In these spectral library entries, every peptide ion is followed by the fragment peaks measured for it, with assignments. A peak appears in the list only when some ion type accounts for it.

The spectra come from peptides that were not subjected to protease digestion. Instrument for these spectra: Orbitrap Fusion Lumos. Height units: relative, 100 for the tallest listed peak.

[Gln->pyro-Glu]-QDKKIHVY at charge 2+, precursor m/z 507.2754
110.071,2 "imm(H)"
136.075,6 "imm(Y)"
182.081,8 "y1"
209.139,1 "HV-CO internal"
237.134,2 "HV internal"
251.149,2 "IH internal"
281.149,9 "y2"
337.149,1 "b3-H2O"
350.217,2 "IHV internal"
358.197,1 "b6-H2O++"
379.244,1 "KIH internal"
418.207,5 "y3"
465.244,2 "b4-H2O"
478.312,2 "KIHV internal"
483.254,4 "b4"
531.292,3 "y4"
578.328,4 "b5-H2O"
596.338,4 "b5"
659.386,5 "y5"
705.402,11 "a6"
715.386,3 "b6-H2O"
733.397,51 "b6"
770.453,3 "y6-NH3"
787.481,5 "y6"
804.470,61 "a7"
814.454,4 "b7-H2O"
832.464,71 "b7"
1013.537,100 "precursor"
Confidence: confident, 99%

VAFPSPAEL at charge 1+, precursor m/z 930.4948
120.081,28 "imm(F)"
141.102,7 "PA-CO internal"
143.118,4 "a2"
157.097,5 "PS-CO internal"
167.081,5 "PS-H2O internal"
169.097,21 "PA internal"
171.112,8 "b2"
173.092,2 "AE-CO internal"
185.092,13 "PS internal"
201.087,6 "AE internal"
217.133,3 "FP-CO internal"
238.118,5 "SPA-H2O internal"
243.133,22 "y2-H2O"
245.127,6 "FP internal"
256.128,5 "SPA internal"
261.143,10 "y2"
264.134,5 "PSP-H2O internal"
282.144,3 "PSP internal"
298.139,50 "PAE internal"
314.149,4 "FPS-H2O internal"
314.170,2 "y3-H2O"
318.180,8 "b3"
332.159,9 "FPS internal"
332.181,7 "y3"
353.180,17 "PSPA internal"
385.170,8 "SPAE internal"
387.237,2 "a4"
411.222,8 "y4-H2O"
415.232,3 "b4"
429.233,100 "y4"
474.269,2 "a5"
482.222,20 "PSPAE internal"
484.254,2 "b5-H2O"
498.253,4 "y5-H2O"
502.264,1 "b5"
516.265,13 "y5"
595.306,6 "y6-H2O"
613.317,38 "y6"
742.372,1 "y7-H2O"
760.384,13 "y7"
Confidence: confident, 99%

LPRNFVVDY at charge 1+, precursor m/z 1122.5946
112.086,2 "imm(R-NH3)"
120.080,2 "imm(F)"
136.075,3 "imm(Y)"
183.148,4 "a2"
247.142,2 "FV internal"
254.160,2 "PR internal"
262.118,3 "NF internal"
361.187,3 "NFV internal"
367.244,9 "b3"
453.292,2 "a4"
464.260,4 "b4-NH3"
481.286,4 "b4"
600.360,5 "a5"
611.327,12 "b5-NH3"
628.350,4 "b5"
699.430,7 "a6"
710.399,9 "b6-NH3"
727.423,7 "b6"
798.493,10 "a7"
809.466,5 "b7-NH3"
826.491,11 "b7"
912.452,11 "y7"
924.490,7 "b8-NH3"
941.516,100 "b8"
1009.502,9 "y8"
1104.583,16 "precursor-H2O"
1105.568,7 "precursor-NH3"
Confidence: confident, 99%

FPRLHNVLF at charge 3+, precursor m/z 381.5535
110.071,3 "imm(H)"
120.081,51 "imm(F)"
166.086,20 "y1"
401.229,1 "b3"
504.303,3 "PRLH internal"
514.312,2 "b4"
618.345,19 "PRLHN internal"
623.377,35 "a5"
651.371,53 "b5"
717.414,5 "PRLHNV internal"
737.421,18 "a6"
748.393,5 "b6-NH3"
765.413,100 "b6"
836.486,24 "a7"
864.481,11 "b7"
Confidence: confident, 99%